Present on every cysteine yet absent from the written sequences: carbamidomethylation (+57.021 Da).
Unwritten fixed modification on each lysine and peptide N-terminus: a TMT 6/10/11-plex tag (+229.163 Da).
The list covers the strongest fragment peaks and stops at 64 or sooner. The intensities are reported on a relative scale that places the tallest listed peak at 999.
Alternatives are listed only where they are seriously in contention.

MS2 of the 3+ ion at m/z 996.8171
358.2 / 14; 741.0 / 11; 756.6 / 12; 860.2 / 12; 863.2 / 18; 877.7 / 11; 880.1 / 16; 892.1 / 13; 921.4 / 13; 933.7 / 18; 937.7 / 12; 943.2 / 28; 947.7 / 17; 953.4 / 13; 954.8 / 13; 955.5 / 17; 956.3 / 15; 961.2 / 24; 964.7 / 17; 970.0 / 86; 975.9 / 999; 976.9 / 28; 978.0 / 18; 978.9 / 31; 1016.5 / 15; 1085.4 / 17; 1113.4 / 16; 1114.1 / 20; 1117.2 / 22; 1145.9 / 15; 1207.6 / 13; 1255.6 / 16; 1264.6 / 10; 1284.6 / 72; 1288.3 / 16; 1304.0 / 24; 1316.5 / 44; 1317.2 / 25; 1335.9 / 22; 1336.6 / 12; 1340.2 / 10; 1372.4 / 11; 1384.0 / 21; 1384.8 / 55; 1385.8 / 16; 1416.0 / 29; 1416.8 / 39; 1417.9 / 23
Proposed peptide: unknown
Precursor neutral mass: 2987.429 Da

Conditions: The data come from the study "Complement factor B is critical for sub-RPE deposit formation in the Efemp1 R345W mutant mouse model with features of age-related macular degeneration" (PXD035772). Origin (species): Mus musculus. Proteins were digested with trypsin. Note that the data were acquired on Orbitrap Fusion Lumos with CID fragmentation. Fragments were measured at unit resolution, so match them within 0.5 m/z.